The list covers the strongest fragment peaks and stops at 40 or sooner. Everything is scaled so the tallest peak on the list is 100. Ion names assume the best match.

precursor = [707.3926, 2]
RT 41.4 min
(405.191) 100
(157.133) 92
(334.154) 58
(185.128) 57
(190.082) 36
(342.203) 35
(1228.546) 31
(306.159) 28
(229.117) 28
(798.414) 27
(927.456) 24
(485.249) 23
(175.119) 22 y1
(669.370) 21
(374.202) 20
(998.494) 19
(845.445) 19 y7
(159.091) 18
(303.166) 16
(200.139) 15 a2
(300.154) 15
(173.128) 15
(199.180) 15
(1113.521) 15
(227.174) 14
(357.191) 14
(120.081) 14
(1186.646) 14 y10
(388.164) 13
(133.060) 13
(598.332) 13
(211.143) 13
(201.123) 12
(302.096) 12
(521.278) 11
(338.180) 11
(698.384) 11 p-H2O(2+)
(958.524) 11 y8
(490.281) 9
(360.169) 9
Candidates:
#1 QVDLLNQVEISR (highly likely, 90%)
Elemental formula: C60H104N18O21; Error: +5.9 ppm; Backbone bonds with an ion: 4 of 11; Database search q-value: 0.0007; Order not fixed by the main ion series: Q1-V2, D3-L4, N6-S11
Another precursor seems to contribute: ALDDAEEAIFYR (2+, m/z 706.84): 185.128 b2; 300.154 b3; 338.180 y2; 485.249 y3; 598.332 y4; 669.370 y5; 798.414 y6; 927.456 y7; 998.494 y8; 1113.521 y9; 1228.546 y10

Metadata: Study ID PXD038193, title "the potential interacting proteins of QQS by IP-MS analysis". The biological source of the sample is Arabidopsis thaliana. Experimental condition: material: anthers; time: flower stage 12-15; genotype: QQS overexpression (35S:QQS-GFP); extract: anti-GFP immunoprecipitation. The digestion used trypsin. Fragment spectra were generated by HCD and measured on LTQ.